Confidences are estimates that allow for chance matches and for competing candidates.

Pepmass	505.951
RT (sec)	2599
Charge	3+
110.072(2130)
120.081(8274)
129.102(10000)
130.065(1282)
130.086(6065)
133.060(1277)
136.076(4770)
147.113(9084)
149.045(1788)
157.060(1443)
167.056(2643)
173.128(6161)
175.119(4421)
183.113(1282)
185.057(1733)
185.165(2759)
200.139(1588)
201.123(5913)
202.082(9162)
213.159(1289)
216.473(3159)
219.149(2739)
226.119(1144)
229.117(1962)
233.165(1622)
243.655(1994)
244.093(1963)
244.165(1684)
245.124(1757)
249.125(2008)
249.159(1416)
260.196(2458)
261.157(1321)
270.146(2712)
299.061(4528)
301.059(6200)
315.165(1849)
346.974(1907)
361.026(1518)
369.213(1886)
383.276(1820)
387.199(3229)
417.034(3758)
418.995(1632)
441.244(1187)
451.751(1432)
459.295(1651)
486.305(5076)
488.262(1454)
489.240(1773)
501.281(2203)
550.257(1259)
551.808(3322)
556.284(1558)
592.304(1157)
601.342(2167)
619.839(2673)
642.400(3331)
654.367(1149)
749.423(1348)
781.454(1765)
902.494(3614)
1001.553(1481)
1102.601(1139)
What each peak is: y1-H2O at 129.102; b2 at 202.082; y1 at 147.113; y1-NH3 at 130.086; y8 at 902.494; y10++ at 551.808; b12-NH3++ at 619.839; y9++ at 501.281; y11++ at 601.342; b3 at 315.165; b2-NH3 at 185.057; y9 at 1001.553; y8++ at 451.751; y2 at 261.157; y10 at 1102.601
Best hit: SNIVTVGDVKEINK
Certainty: confident, 99%
Runners-up: none
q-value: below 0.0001
Organism: Mus musculus
Precursor neutral mass: 1514.831 Da
Residues whose order the peaks leave open: S1-N2, G7-I12

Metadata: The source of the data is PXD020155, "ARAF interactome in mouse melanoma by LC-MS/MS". The sample originates from Mus musculus. Sample details: strain: NRAS-mutated mouse melanoma cells; material: cultured melanoma cells; medium: HAM F-12 with 10% fetal bovine serum; extract: anti-ARAF immunoprecipitation, on-bead tryptic digest. Protease for the digest: trypsin. Instrument = Q Exactive HF-X; fragmentation = HCD.